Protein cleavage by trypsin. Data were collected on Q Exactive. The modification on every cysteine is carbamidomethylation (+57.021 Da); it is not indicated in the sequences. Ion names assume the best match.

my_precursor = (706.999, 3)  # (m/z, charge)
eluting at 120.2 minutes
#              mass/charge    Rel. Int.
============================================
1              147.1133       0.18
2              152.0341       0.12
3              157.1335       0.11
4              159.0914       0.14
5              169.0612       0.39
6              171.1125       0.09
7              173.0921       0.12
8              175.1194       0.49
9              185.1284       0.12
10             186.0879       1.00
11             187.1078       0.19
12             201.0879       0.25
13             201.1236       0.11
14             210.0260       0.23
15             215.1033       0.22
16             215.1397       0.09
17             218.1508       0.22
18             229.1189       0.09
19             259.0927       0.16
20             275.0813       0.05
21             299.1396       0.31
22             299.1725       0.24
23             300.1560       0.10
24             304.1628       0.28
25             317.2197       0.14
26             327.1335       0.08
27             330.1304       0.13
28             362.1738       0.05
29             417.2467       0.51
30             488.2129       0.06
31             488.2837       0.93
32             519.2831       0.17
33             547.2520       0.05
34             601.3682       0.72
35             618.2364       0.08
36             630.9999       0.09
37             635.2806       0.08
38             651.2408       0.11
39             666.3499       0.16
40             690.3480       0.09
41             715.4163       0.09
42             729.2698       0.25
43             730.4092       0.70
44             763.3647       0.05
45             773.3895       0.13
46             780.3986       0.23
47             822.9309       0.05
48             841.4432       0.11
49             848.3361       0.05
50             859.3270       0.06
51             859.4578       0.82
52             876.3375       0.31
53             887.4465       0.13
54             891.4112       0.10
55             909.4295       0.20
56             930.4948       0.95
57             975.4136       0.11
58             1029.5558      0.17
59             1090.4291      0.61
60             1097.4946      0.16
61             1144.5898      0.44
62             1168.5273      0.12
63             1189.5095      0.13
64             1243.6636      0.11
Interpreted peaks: [(175.1194, "y1 +R"), (304.1628, "y2 +E"), (417.2467, "y3 +I"), (488.2837, "y4 +A"), (601.3682, "y5 +L"), (730.4092, "y6 +E"), (859.4578, "y7 +E"), (930.4948, "y8 +A"), (1029.5558, "y9 +V"), (1144.5898, "y10 +D"), (1243.6636, "y11 +V"), (327.1335, "b2 +YY"), (729.2698, "b6"), (876.3375, "b7 +F"), (975.4136, "b8 +V"), (1090.4291, "b9 +D"), (1189.5095, "b10 +V"), (841.4432, "y7-H2O"), (299.1396, "a2"), (157.1335, "LA-CO internal"), (171.1125, "VA internal"), (173.0921, "AE-CO internal"), (185.1284, "LA internal"), (187.1078, "VD-CO internal"), (201.0879, "AE internal"), (215.1033, "VD internal"), (259.0927, "EE internal"), (275.0813, "GGC internal"), (300.1560, "VAE internal"), (330.1304, "AEE internal"), (362.1738, "FVD internal")]
Candidate sequences:
  YYGGCQFVDVAEELAIER | near certain, 99%
Modified residues: only the fixed ones; Elemental formula: C94H139N23O31S; Calculated monoisotopic mass: 2117.9728 Da; Intensity explained: 65%; Precursor neutral mass: 2117.975 Da